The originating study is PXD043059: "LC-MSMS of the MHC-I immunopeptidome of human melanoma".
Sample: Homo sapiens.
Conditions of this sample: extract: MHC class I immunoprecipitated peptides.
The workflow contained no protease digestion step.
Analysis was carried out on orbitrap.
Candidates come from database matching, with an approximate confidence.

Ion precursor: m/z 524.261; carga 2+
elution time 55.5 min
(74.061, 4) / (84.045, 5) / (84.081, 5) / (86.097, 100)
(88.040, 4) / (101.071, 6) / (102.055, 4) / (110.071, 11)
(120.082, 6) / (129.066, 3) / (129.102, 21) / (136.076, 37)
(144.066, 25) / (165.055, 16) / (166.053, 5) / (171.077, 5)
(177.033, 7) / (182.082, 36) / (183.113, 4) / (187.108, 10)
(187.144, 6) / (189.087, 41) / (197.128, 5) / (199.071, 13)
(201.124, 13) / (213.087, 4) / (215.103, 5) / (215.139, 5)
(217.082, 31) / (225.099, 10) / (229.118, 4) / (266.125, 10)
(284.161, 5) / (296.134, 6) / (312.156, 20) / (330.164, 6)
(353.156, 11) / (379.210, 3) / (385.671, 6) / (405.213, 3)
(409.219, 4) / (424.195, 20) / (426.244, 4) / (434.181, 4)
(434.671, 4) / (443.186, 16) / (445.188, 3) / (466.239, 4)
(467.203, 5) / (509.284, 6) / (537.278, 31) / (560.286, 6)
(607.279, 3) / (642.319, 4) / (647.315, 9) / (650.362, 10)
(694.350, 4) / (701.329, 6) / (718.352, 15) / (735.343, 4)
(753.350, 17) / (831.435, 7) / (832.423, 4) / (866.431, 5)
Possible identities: {"DTLASHQLY": "99%"}
Modifications: none
Cleavages seen: 6 of 8
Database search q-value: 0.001
Taxon: Homo sapiens
Fragment assignments: 74.061 (immonium T), 84.045 (immonium Q-NH3), 86.097 (immonium L/I), 88.040 (a1), 101.071 (immonium Q), 110.071 (immonium H), 136.076 (immonium Y), 182.082 (y1), 187.144 (TL-CO internal), 189.087 (a2), 197.128 (TL-H2O internal), 199.071 (b2-H2O), 215.139 (TL internal), 217.082 (b2), 225.099 (SH internal), 266.125 (HQ internal), 296.134 (ASH internal), 312.156 (b3-H2O), 330.164 (b3), 353.156 (SHQ internal), 379.210 (HQL internal), 405.213 (y3-H2O), 409.219 (LASH internal), 424.195 (ASHQ internal), 466.239 (SHQL internal), 560.286 (y4), 607.279 (b6-H2O), 647.315 (y5), 701.329 (y6-NH3), 718.352 (y6), 735.343 (b7-H2O), 753.350 (b7), 831.435 (y7), 866.431 (b8)